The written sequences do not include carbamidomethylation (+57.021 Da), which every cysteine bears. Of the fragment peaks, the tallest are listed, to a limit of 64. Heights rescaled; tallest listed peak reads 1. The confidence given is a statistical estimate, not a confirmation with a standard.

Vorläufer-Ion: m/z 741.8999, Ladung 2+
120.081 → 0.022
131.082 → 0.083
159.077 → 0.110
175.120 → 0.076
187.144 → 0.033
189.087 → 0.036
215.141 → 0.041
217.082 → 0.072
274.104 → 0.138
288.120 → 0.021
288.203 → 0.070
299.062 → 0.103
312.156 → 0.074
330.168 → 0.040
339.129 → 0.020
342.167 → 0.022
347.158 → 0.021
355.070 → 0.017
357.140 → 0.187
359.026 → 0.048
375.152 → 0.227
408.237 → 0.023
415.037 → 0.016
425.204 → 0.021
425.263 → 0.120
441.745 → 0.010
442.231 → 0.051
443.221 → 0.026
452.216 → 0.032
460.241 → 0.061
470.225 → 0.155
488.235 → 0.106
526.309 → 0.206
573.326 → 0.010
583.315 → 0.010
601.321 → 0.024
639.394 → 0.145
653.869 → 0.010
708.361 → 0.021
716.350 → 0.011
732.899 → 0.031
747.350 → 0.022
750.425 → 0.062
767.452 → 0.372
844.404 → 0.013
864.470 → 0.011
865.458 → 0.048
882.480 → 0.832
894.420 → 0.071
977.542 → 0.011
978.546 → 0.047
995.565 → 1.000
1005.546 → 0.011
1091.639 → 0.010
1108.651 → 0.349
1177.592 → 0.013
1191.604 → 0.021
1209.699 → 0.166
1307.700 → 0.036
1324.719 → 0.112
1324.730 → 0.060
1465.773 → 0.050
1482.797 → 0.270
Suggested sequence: SADTLLDQLTHLR
Confidence in the match: 0.99
Chemical formula: C63H107N19O22; Theoretical neutral mass: 1481.7838 Da; Matched intensity: 89%; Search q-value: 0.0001; Order taken from the database: S1-A2
Interpreted peaks: 995.57 [y8] | 882.48 [y7] | 767.45 [y6] | 1108.65 [y9] | 1482.80 [parent] | 375.15 [b4] | 526.31 [y4] | 357.14 [b4-H2O] | 1209.70 [y10] | 470.23 [b5-H2O] | 639.39 [y5] | 274.10 [b3] | 425.26 [y3] | 1324.72 [y11] | 159.08 [b2] | 488.24 [b5] | 131.08 [a2] | 175.12 [y1] | 312.16 [int DTL-H2O] | 217.08 [int DT] | 288.20 [y2] | 750.43 [y6-NH3] | 460.24 [a5] | 865.46 [y7-NH3] | 978.55 [y8-NH3] | 215.14 [int TL] | 330.17 [int DTL] | 189.09 [int DT-CO] | 1307.70 [y11-NH3] | 187.14 [int TL-CO] | 732.90 [parent-H2O^2] | 601.32 [b6] | 408.24 [y3-NH3] | 288.12 [int ADT] | 347.16 [a4] | 1177.59 [b11-H2O] | 844.40 [b8] | 716.35 [b7] | 864.47 [y7-H2O] | 573.33 [a6] | 583.32 [b6-H2O] | 441.75 [y7^2]

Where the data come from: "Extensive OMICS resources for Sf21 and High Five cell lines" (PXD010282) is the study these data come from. Species in the dataset: Spodoptera frugiperda and Trichoplusia ni. Recorded for this sample: strain: High Five; material: cells; extract: tryptic peptides, high pH reversed-phase prefractionated; method: MaxQuant Andromeda peak list, HCD FTMS. Peptides were produced with trypsin as the protease. The peak lists were processed by MaxQuant, which moves fragments of known charge to their 1+ m/z.